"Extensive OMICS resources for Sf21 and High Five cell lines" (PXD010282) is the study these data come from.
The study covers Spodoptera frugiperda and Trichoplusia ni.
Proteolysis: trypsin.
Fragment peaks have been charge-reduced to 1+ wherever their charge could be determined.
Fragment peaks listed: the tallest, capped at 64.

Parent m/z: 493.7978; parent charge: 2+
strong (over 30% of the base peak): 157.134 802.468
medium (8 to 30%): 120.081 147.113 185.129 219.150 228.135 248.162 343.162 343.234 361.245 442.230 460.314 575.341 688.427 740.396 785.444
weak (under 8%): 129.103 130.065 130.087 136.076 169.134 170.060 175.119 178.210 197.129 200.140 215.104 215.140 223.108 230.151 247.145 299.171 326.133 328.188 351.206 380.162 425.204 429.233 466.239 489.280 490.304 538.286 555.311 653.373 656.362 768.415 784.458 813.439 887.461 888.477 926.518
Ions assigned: y1 +K = 147.113, y2 +T = 248.162, y3 +L = 361.245, y4 +V = 460.314, y5 +D = 575.341, y6 +L = 688.427, y7 +N = 802.468, b2 +AI = 185.129, b3 +N = 299.171, y1-H2O = 129.103, y1-NH3 = 130.087, y2-H2O = 230.151, y3-H2O = 343.234, y7-H2O = 784.458, y7-NH3 = 785.444, a2 = 157.134, int. LT-H2O = 197.129, int. IN-CO = 200.140, int. DV = 215.104, int. LT = 215.140, int. IN = 228.135, int. LDV = 328.188, int. NLD = 343.162, int. DVLT = 429.233, int. NLDV = 442.230
Candidates:
1. AINLDVLTK - confident
Modified residues: none; Elemental formula: C44H79N11O14; Theoretical neutral mass: 985.5808 Da; Mass error: +0.3 ppm; Intensity explained: 78%; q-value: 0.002; Measured neutral mass: 985.581 Da